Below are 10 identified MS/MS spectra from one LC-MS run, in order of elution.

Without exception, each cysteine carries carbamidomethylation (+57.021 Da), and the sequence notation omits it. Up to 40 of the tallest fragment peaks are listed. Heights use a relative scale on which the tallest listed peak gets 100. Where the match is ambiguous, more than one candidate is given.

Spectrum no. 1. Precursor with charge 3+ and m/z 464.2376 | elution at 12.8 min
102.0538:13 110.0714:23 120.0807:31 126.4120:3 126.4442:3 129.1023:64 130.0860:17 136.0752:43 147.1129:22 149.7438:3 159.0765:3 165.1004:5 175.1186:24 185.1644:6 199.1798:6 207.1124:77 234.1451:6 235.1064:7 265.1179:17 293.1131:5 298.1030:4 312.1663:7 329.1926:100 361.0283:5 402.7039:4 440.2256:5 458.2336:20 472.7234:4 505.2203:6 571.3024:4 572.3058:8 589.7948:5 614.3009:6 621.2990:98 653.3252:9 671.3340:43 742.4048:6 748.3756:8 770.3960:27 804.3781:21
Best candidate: KVAEGEGVYEPGR, probability 0.90
Organism: Sordaria macrospora | Order not shown by the fragments: K1-G7, P11-G12
Fragment annotation:
175.12: y1+
329.19: y3+
165.10: y3++
458.23: y4+
621.30: y5+
671.33: b7+
770.40: b8+
312.17: y3-NH3+
440.23: y4-H2O+
653.33: b7-H2O+
742.40: a8+
265.12: internal YE-CO
293.11: internal YE
102.05: Imm-E
136.08: Imm-Y

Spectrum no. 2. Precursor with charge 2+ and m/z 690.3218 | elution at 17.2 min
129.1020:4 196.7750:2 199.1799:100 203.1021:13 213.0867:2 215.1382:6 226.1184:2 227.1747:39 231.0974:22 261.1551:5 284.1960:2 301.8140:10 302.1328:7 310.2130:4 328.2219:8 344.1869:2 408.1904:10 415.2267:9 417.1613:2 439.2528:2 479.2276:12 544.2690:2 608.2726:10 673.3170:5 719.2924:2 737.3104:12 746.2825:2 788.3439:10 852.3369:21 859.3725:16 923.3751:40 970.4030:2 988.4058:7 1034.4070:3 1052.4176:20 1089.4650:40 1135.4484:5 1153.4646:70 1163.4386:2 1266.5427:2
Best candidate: IITEADEEAM(+15.99)NK, probability 0.99
Organism: Sordaria macrospora | Order not shown by the fragments: N11-K12
Fragment annotation:
261.16: y2+
408.19: y3+
479.23: y4+
608.27: y5+
737.31: y6+
852.34: y7+
923.38: y8+
1052.42: y9+
1153.46: y10+
1266.54: y11+
227.17: b2+
328.22: b3+
129.10: y1-H2O+
415.23: y4-CH4SO+
544.27: y5-CH4SO+
673.32: y6-CH4SO+
788.34: y7-CH4SO+
859.37: y8-CH4SO+
1034.41: y9-H2O+
1089.47: y10-CH4SO+
1135.45: y10-H2O+
310.21: b3-H2O+
439.25: b4-H2O+
199.18: a2+
203.10: internal TE-CO
213.09: internal TE-H2O
215.14: internal IT
231.10: internal TE
302.13: internal TEA
417.16: internal TEAD

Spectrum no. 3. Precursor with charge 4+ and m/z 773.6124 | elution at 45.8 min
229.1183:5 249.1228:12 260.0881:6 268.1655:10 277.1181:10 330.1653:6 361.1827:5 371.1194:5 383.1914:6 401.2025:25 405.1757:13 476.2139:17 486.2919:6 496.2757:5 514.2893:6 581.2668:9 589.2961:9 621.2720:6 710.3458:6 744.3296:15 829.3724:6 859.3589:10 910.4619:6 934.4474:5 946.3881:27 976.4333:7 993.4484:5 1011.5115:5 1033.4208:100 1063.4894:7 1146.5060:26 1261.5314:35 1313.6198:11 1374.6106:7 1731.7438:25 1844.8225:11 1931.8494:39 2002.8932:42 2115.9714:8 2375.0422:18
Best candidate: FEQAIQSGDIASICEEHIENAKTDEEK, probability 0.99
Organism: Sordaria macrospora | Order not shown by the fragments: F1-E2, S7-G8, C14-E16, H17-I18, N20-K22, T23-K27
Fragment annotation:
621.27: y5+
934.45: y8+
1063.49: y9+
1313.62: y11+
1731.74: y14+
1844.82: y15+
1931.85: y16+
2002.89: y17+
2115.97: y18+
744.33: y19+++
2375.04: y21+
277.12: b2+
405.18: b3+
476.21: b4+
589.30: b5+
976.43: b9+
993.45: y17-NH3++
249.12: a2+
229.12: internal DI
Likely co-fragmented peptide: SGDEM(+15.99)TSLSDYVAR/2 at m/z 773.84, with b3+ 260.09, y6+ 710.35, y8+ 910.46, y9+ 1011.51

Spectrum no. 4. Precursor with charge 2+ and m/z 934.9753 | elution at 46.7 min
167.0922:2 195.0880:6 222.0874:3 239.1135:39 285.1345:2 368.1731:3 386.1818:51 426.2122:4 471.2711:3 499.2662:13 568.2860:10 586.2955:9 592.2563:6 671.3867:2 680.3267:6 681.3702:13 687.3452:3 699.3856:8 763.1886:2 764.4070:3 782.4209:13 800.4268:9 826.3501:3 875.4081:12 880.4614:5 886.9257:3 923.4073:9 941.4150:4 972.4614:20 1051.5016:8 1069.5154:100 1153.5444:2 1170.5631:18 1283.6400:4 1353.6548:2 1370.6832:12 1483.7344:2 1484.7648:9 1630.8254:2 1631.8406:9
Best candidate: THFISLTPPPSVSDQDK, probability 0.99
Organism: Sordaria macrospora | Order not shown by the fragments: T1-H2, P10-V12, S13-K17
Fragment annotation:
592.26: y5+
875.41: y8+
972.46: y9+
1069.52: y10+
1170.56: y11+
1283.64: y12+
1370.68: y13+
1630.83: y15+
239.11: b2+
386.18: b3+
499.27: b4+
586.30: b5+
699.39: b6+
800.43: b7+
1051.50: y10-H2O+
1153.54: y11-NH3+
1353.65: y13-NH3+
368.17: b3-H2O+
568.29: b5-H2O+
681.37: b6-H2O+
782.42: b7-H2O+
471.27: a4+
671.39: a6+
285.13: internal HF

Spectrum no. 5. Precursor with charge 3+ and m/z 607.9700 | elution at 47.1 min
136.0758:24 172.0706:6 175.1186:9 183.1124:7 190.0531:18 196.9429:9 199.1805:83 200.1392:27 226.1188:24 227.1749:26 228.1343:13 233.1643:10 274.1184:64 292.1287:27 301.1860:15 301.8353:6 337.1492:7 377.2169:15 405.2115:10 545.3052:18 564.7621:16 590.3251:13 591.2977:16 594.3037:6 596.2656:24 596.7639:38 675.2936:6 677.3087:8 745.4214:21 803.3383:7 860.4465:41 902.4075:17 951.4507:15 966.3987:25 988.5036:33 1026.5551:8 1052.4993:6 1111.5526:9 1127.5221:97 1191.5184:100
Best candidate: ILGSFIPQYQEHM(+15.99)SR, probability 0.90
Organism: Sordaria macrospora | Order not shown by the fragments: G3-I6, P7-Q8, E11-S14
Fragment annotation:
175.12: y1+
675.29: y5+
803.34: y6+
966.40: y7+
1191.52: y9+
596.27: y9++
227.17: b2+
902.41: y7-CH4SO+
1127.52: y9-CH4SO+
199.18: a2+
274.12: internal GSF-H2O
292.13: internal GSF
405.21: internal LGSF
136.08: Imm-Y

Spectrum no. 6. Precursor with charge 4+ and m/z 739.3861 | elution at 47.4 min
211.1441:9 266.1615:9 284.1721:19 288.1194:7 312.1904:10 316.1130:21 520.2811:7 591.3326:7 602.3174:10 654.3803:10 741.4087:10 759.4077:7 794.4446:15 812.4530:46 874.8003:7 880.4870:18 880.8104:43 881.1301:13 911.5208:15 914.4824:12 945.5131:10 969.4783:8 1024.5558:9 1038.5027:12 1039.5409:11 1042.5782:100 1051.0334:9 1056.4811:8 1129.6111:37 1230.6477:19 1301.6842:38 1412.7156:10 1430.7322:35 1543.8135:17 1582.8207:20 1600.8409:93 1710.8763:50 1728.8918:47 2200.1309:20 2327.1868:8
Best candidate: (+42.01)-SGEPLTKVDSAVQGLEATSPPKEGHIHK, probability 0.99
Organism: Sordaria macrospora | Order not shown by the fragments: S1-E3, P4-K7, S10-A11, P21-E23, G24-I26, H27-K28
Fragment annotation:
284.17: y2+
591.33: y5+
945.51: y8+
1042.58: y9+
1129.61: y10+
1230.65: y11+
1301.68: y12+
1430.73: y13+
1543.81: y14+
1600.84: y15+
1728.89: y16+
914.48: y17++
1051.03: y20++
2200.13: y21+
880.49: y25+++
316.11: b3+
969.48: b9+
266.16: y2-H2O+
1024.56: y9-H2O+
1412.72: y13-H2O+
1582.82: y15-H2O+
1710.88: y16-H2O+
1038.50: b10-H2O+
288.12: a3+
211.14: internal PL
312.19: internal PLT
654.38: internal PLTKVD

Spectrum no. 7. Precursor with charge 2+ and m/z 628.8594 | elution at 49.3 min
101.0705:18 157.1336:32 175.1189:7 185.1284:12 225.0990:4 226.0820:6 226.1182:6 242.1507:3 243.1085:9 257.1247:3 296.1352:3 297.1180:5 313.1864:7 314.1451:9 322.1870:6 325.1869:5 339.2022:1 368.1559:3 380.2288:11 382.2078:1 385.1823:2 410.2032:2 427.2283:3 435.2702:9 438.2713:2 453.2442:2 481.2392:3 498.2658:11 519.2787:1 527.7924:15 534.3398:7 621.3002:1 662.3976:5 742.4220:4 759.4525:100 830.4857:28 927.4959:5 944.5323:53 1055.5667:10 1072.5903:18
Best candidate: AIQNAPQVLFR, probability 0.99
Organism: Sordaria macrospora | Order not shown by the fragments: A1-I2
Fragment annotation:
175.12: y1+
322.19: y2+
435.27: y3+
534.34: y4+
662.40: y5+
759.45: y6+
380.23: y6++
830.49: y7+
944.53: y8+
1072.59: y9+
185.13: b2+
313.19: b3+
427.23: b4+
498.27: b5+
742.42: y6-NH3+
927.50: y8-NH3+
1055.57: y9-NH3+
410.20: b4-NH3+
481.24: b5-NH3+
157.13: a2+
226.12: internal PQ
242.15: internal IQ
243.11: internal QN
314.15: internal QNA
325.19: internal PQV
438.27: internal PQVL
101.07: Imm-Q

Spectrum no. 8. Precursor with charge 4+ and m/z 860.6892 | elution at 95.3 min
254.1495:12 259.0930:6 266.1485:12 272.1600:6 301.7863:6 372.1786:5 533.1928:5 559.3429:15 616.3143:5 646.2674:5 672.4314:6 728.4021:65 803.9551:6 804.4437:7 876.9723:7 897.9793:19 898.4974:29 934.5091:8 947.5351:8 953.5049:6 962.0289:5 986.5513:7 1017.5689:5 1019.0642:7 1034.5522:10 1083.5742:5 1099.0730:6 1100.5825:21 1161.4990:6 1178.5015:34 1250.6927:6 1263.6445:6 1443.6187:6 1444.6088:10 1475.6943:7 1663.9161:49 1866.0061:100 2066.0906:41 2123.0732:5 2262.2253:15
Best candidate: QTLWSFADNDPVSIAMGSLRPLSPQPSAAVQR, probability 0.90
Organism: Sordaria macrospora | Order not shown by the fragments: Q1-S5, F6-D10, P11-V12, S13-I14, S18-R20, P21-S23, P24-Q25, P26-R32
Fragment annotation:
728.40: y7+
953.50: y9+
1250.69: y12+
803.96: y15++
1663.92: y16+
897.98: y17++
1866.01: y18+
2066.09: y20+
2262.23: y22+
616.31: b5+
1178.50: b10+
1161.50: b10-NH3+
1475.69: b28-NH3++
254.15: internal SIA-H2O
272.16: internal SIA

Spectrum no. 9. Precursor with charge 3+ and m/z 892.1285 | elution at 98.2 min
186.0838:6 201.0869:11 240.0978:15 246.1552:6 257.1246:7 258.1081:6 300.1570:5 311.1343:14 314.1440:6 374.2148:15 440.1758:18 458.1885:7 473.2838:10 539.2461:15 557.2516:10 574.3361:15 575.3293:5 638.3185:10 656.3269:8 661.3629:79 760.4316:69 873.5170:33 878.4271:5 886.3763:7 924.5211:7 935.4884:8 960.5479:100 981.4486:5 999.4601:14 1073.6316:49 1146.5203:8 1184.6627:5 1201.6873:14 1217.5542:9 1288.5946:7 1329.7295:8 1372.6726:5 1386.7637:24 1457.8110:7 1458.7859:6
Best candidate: EQAEVVDDLFAAGQQLSLVSTVQAR, probability 0.99
Organism: Sordaria macrospora | Order not shown by the fragments: E1-Q2, A3-E4, A24-R25
Fragment annotation:
246.16: y2+
374.21: y3+
473.28: y4+
574.34: y5+
661.36: y6+
760.43: y7+
873.52: y8+
960.55: y9+
1073.63: y10+
1201.69: y11+
1329.73: y12+
1386.76: y13+
1457.81: y14+
258.11: b2+
458.19: b4+
557.25: b5+
656.33: b6+
886.38: b8+
999.46: b9+
1146.52: b10+
1217.55: b11+
1288.59: b12+
1184.66: y11-NH3+
240.10: b2-H2O+
311.13: b3-H2O+
440.18: b4-H2O+
539.25: b5-H2O+
638.32: b6-H2O+
981.45: b9-H2O+
201.09: internal AE
257.12: internal QQ
300.16: internal AEV
314.14: internal GQQ

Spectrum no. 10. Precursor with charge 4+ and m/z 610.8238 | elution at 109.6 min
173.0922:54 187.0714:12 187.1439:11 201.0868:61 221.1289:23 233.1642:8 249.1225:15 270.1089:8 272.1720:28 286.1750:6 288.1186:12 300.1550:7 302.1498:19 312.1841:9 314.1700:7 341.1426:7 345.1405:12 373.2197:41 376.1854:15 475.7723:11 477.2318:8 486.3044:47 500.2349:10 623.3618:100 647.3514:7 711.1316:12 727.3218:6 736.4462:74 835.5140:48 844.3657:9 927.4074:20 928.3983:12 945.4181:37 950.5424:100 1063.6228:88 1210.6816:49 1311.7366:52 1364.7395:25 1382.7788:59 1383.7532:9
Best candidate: AEIGETAGDTIATFLDVLHLTPR, probability 0.99
Organism: Sordaria macrospora | Order not shown by the fragments: A1-E2, G4-E5, T6-D9, P22-R23
Fragment annotation:
272.17: y2+
373.22: y3+
486.30: y4+
623.36: y5+
312.18: y5++
736.45: y6+
835.51: y7+
950.54: y8+
475.77: y8++
1063.62: y9+
1210.68: y10+
1311.74: y11+
1382.78: y12+
201.09: b2+
314.17: b3+
500.23: b5+
844.37: b9+
945.42: b10+
927.41: b10-H2O+
173.09: a2+
286.18: a3+
187.07: internal GE
221.13: internal TF-CO
249.12: internal TF
270.11: internal GET-H2O
288.12: internal GET
300.16: internal EIG
345.14: internal TAGD
376.19: internal FLD
477.23: internal TFLD

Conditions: Taxon: Sordaria macrospora. Recorded for this sample: strain: R19027 (wild type); genotype: wild type; genome: PRJNA391581; material: mycelium; time: 7 days; medium: BMM liquid medium; method: trypsin digestion, pH 8. Enzyme: trypsin.